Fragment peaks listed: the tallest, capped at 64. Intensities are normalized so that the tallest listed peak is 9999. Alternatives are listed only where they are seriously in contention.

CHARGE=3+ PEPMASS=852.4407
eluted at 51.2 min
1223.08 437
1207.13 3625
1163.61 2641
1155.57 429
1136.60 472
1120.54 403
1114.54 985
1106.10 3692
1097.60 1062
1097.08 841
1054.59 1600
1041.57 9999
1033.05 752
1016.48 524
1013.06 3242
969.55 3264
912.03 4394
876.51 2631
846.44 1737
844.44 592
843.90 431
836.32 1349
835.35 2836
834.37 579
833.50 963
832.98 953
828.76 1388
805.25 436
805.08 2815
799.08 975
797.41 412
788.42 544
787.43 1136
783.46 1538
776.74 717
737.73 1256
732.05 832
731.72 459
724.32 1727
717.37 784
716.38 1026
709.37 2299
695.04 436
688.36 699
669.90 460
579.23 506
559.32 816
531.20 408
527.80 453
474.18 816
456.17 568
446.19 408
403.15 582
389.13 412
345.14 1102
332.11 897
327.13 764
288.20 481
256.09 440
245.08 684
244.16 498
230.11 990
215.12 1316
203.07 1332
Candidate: AASDEGSDASVNLRKPAVVEAIAER
How sure: confident
Modified residues: none | Theoretical neutral mass: 2554.2987 Da | Precursor error: +0.6 ppm | Explained intensity: 68% | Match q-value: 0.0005 | Source protein: DNA-binding protein HU (Esi_0076_0101, D8LST5) | Organism: Ectocarpus siliculosus | Specificity: one end was not made by the enzyme | Residues the ladder does not order: S10-V11, N12-L13, R14-K15, P16-V18, A21-R25
Peak assignments: internal-SD 203.07 | b3 230.11 | internal-DE 245.08 | b4-H2O 327.13 | internal-SDE 332.11 | b4 345.14 | internal-SDEG 389.13 | internal-ASDE 403.15 | a5 446.19 | b5-H2O 456.17 | b5 474.18 | y10^2 527.80 | b6 531.20 | y5 559.32 | y12^2 669.90 | y6 688.36 | y14^2 783.46 | y7 787.43 | y23^3 805.08 | y24^3 828.76 | prec-H2O^3 846.44 | y16^2 876.51 | y17^2 912.03 | y18^2 969.55 | y19^2 1013.06 | y20-NH3^2 1033.05 | y20^2 1041.57 | y10 1054.59 | y21-H2O^2 1097.08 | y21^2 1106.10 | y22^2 1163.61 | y23^2 1207.13

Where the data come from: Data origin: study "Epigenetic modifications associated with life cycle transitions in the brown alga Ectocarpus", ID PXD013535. The analysed material came from Ectocarpus siliculosus. Sample details: strain: Ec32; material: histones from isolated nuclei; extract: acid-extracted histones, SDS-PAGE gel band, protease digest. Digestion was done with trypsin. Peptides were fragmented with HCD and the spectra were recorded on Q Exactive HF-X.